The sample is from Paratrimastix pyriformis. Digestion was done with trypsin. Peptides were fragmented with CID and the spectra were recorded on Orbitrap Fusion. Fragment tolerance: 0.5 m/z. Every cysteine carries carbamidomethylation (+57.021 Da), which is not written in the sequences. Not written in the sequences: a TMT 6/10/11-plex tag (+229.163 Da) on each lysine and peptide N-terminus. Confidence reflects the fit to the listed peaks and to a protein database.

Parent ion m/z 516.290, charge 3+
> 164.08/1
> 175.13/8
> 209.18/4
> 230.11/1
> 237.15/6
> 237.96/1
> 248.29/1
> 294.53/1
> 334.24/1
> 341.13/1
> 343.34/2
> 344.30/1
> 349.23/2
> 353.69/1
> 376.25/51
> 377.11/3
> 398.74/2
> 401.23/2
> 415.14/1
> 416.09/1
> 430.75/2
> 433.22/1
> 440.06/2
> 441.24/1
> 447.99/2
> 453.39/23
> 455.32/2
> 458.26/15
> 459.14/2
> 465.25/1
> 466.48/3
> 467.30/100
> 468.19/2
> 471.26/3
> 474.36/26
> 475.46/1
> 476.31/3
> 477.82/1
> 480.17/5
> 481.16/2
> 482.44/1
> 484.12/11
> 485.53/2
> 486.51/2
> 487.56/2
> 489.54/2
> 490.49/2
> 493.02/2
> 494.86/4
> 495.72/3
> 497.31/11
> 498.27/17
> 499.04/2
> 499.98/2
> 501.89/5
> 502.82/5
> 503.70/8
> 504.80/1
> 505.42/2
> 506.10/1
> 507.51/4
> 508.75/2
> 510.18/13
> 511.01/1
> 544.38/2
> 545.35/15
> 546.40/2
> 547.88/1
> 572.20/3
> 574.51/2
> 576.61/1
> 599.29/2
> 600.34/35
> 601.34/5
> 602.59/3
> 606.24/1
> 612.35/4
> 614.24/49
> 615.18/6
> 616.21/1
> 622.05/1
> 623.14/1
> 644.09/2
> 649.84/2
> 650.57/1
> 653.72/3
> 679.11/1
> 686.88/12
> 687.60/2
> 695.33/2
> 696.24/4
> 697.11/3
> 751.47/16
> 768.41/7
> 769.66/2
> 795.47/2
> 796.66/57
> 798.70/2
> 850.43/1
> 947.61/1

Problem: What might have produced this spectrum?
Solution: LGAEPVHVGPGER
Confidence: 0.99
Could also be: none

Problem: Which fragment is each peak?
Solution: b(7)++ = 467.30, b(6) = 796.66, y(7)++ = 376.25, y(6) = 614.24, b(4) = 600.34, y(9)++ = 474.36, b(3)-H2O = 453.39, y(5)-NH3 = 498.27, y(7) = 751.47, b(9)++ = 545.35, y(4) = 458.26, b(12)++ = 686.88, y(5)-H2O = 497.31, y(1) = 175.13, y(6) iso1 = 615.18, b(4) iso1 = 601.34, b(3) = 471.26, y(4) iso1 = 459.14

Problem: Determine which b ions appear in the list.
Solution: b3, b4, b6, b7, b9 and b12.